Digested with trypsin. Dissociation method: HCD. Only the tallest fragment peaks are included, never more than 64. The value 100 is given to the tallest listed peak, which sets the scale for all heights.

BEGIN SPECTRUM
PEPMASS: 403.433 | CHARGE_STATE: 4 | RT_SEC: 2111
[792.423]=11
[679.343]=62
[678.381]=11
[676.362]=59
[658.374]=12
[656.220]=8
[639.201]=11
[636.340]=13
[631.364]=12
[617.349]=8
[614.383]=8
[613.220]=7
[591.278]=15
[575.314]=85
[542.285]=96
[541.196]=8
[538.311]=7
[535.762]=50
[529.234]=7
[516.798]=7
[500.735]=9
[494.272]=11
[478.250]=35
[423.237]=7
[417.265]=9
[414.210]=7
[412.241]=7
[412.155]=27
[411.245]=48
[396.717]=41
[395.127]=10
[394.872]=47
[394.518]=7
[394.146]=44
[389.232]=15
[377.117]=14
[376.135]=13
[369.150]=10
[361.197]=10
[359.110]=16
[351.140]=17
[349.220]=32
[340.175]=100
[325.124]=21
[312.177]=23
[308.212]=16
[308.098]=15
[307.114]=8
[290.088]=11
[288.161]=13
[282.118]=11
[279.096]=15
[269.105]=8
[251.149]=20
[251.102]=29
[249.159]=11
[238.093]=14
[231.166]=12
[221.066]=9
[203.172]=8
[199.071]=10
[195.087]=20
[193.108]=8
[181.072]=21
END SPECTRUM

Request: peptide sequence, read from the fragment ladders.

Taking the precursor at m/z 403.433 with its charge of 4+, we get a neutral mass of 1609.703 Da.

y ions, from the C-terminus, starting at water plus a proton (19.018):
y2 312.177: +293.159 = a gap consistent with H + R
y3 411.245: +99.068 = V
y4 542.285: +131.040 = M
y5 679.343: +137.058 = H
y6 792.423: +113.080 = L/I
Delta mass, final y ion to intact peptide (MH+): 818.29 = a stretch of undetermined residues

b series, read from the N-terminus, starting from a proton (1.007):
b1 181.072: +180.065 = H with the terminal +43.01
b2 238.093: +57.021 = G
b3 325.124: +87.031 = S
b4 412.155: +87.031 = S
b5 541.196: +129.041 = E
b6 656.220: +115.024 = D

Joining the ladders at b 656.220 and y 792.423: 163.07 = Y

Result: (carb)-HGSSEDYLHMV{293.159}, incomplete where a mass is shown. Each L may be isoleucine.

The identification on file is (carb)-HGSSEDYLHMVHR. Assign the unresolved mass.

Gap 293.159 -> HR (293.160)
The peptide's calculated mass is 1609.706 Da.

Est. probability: 0.99
Peak identities:
m/z 312.18: y2+
m/z 411.25: y3+
m/z 542.29: y4+
m/z 679.34: y5+
m/z 340.18: y5++
m/z 792.42: y6+
m/z 396.72: y6++
m/z 478.25: y7++
m/z 535.76: y8++
m/z 181.07: b1+
m/z 238.09: b2+
m/z 325.12: b3+
m/z 412.16: b4+
m/z 541.20: b5+
m/z 656.22: b6+
m/z 591.28: y9-H2O++
m/z 307.11: b3-H2O+
m/z 394.15: b4-H2O+
m/z 251.10: int DY-CO
m/z 251.15: int LH
m/z 269.11: int HM
m/z 279.10: int DY
m/z 414.21: int YLH